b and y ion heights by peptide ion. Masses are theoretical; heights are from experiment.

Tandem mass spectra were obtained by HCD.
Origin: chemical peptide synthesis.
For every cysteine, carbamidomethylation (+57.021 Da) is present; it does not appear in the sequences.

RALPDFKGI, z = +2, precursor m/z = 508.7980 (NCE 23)
peak 132.102 6.0 "y1" / peak 189.123 15.0 "y2" / peak 317.218 12.0 "y3" / peak 341.230 18.0 "b3" / peak 414.740 19.0 "b7^2+" / peak 443.251 38.0 "b8^2+" / peak 464.287 47.0 "y4" / peak 553.309 100.0 "b5"
peak 676.366 8.0 "y6" / peak 700.378 94.0 "b6" / peak 828.473 27.0 "b7"

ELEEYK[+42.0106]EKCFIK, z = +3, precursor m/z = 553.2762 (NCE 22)
peak 147.113 4.0 "y1" / peak 243.134 8.0 "b2" / peak 260.197 1.0 "y2" / peak 348.199 3.0 "y5^2+" / peak 407.265 1.0 "y3" / peak 412.720 6.0 "y6^2+" / peak 497.773 46.0 "y7^2+" / peak 567.296 3.0 "y4"
peak 579.305 89.0 "y8^2+" / peak 643.826 98.0 "y9^2+" / peak 708.347 100.0 "y10^2+" / peak 764.889 3.0 "y11^2+" / peak 824.433 1.0 "y6"

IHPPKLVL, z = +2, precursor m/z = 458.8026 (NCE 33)
peak 132.102 3.0 "y1" / peak 231.170 3.0 "y2" / peak 251.150 59.0 "b2" / peak 333.731 3.0 "y6^2+" / peak 402.261 5.0 "y7^2+" / peak 472.349 2.0 "y4" / peak 569.402 9.0 "y5" / peak 573.351 1.0 "b5"
peak 666.455 100.0 "y6" / peak 686.435 2.0 "b6"